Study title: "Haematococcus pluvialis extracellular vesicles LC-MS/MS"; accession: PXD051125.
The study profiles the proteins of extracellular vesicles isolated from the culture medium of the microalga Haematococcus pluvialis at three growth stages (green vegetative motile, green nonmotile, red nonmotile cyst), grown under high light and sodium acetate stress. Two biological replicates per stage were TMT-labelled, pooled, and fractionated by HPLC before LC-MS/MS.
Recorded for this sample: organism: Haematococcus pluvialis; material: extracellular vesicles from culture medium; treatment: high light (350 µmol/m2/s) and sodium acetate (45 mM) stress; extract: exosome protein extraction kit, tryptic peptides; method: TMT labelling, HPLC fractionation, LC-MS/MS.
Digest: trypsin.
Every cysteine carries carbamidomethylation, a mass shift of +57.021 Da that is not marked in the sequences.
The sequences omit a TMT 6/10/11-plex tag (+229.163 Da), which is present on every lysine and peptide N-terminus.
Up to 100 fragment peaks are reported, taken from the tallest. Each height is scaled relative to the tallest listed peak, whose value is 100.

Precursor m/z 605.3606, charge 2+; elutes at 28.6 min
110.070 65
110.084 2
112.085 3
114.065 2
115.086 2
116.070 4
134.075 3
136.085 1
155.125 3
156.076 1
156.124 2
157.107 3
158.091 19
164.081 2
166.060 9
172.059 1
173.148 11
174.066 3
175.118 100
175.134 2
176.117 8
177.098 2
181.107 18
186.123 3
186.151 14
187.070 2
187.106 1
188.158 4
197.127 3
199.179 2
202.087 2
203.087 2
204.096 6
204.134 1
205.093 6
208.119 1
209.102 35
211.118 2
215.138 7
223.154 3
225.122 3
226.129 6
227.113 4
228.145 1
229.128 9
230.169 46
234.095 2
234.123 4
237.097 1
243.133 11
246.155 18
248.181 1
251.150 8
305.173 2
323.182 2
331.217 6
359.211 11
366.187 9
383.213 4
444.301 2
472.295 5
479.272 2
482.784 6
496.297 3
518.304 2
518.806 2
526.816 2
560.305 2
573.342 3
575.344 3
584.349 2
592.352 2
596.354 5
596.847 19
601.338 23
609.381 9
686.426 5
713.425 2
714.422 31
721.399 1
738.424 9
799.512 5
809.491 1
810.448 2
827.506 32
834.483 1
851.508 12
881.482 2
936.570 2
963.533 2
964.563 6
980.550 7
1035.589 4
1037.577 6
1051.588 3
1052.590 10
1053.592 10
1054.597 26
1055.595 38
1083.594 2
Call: EIELIHAR
Assignment confidence: weak, 50%
Competing matches: ELELIHAR [weak, 50%]
I/L variants: identical fragment masses.
Precursor neutral mass: 1208.707 Da
Assignments, assuming the first: {"imm(H)": 110.07, "imm(R-NH3)": 112.09, "y1-H2O": 157.11, "y1-NH3": 158.09, "y1": 175.12, "int HA-CO": 181.11, "int HA": 209.10, "int IE-CO": 215.14, "int IH-CO": 223.15, "int IE-H2O": 225.12, "y2-H2O": 228.15, "y2-NH3": 229.13, "intact tag": 230.17, "int IE": 243.13, "y2": 246.16, "int IH": 251.15, "a1": 331.22, "b1": 359.21, "y3-NH3": 366.19, "y3": 383.21, "a2": 444.30, "b2": 472.30, "y4-NH3": 479.27, "b6++": 482.78, "y4": 496.30, "b7++": 518.30, "b7++ isotope": 518.81, "a3": 573.34, "y5-NH3": 592.35, "precursor-H2O++": 596.35, "precursor-NH3++": 596.85, "b3": 601.34, "y5": 609.38, "a4": 686.43, "b4": 714.42, "y6-NH3": 721.40, "y6": 738.42, "a5": 799.51, "b5-H2O": 809.49, "b5": 827.51, "y7-NH3": 834.48, "y7": 851.51, "a6": 936.57, "b6": 964.56}